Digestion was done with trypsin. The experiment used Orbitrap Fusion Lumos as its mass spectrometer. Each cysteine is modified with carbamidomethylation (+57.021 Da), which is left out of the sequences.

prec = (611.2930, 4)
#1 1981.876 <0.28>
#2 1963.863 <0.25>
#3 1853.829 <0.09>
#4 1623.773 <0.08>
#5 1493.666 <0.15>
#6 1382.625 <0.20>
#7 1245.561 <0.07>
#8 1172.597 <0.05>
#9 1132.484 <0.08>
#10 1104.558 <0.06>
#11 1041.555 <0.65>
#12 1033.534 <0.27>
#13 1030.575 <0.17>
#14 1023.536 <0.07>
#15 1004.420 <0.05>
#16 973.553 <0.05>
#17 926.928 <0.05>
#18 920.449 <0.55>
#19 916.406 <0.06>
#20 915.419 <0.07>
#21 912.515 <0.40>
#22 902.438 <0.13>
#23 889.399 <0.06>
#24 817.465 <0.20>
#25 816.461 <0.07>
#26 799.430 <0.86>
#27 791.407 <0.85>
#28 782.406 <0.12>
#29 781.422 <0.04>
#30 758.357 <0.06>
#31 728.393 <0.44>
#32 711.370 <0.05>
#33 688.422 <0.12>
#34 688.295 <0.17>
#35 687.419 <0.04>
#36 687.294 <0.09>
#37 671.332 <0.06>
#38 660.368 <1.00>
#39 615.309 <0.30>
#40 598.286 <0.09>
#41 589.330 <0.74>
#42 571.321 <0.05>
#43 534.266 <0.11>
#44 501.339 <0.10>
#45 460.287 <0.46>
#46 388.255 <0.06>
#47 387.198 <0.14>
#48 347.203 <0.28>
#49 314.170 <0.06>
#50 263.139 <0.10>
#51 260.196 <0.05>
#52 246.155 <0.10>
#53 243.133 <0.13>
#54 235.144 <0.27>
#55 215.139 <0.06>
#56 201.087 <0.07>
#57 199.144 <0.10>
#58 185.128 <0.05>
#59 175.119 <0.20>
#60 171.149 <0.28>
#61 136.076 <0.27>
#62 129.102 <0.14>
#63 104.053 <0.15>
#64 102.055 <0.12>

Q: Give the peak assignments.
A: 175.119 = y1; 387.198 = y3; 534.266 = y4; 671.332 = y5; 758.357 = y6; 889.399 = y7; 1004.420 = y8; 1132.484 = y9; 1245.561 = y10; 1382.625 = y11; 1623.773 = y13; 926.928 = y15(2+); 1981.876 = y16; 199.144 = b2; 1493.666 = y12-NH3; 1963.863 = y16-H2O; 171.149 = a2; 102.055 = immonium E; 104.053 = immonium M; 136.076 = immonium Y

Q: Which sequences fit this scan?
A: VVYVENDIQHLQDMSHFPDR - 0.99

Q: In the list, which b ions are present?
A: b2.

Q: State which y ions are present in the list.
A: y1, y3, y4, y5, y6, y7, y8, y9, y10, y11, y13, y15 and y16.

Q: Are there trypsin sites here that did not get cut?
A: No, none.

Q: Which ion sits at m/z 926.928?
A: m/z 926.928 is due to y15(2+), that is, the last 15 residues (NDIQHLQDMSHFPDR), charge 2+.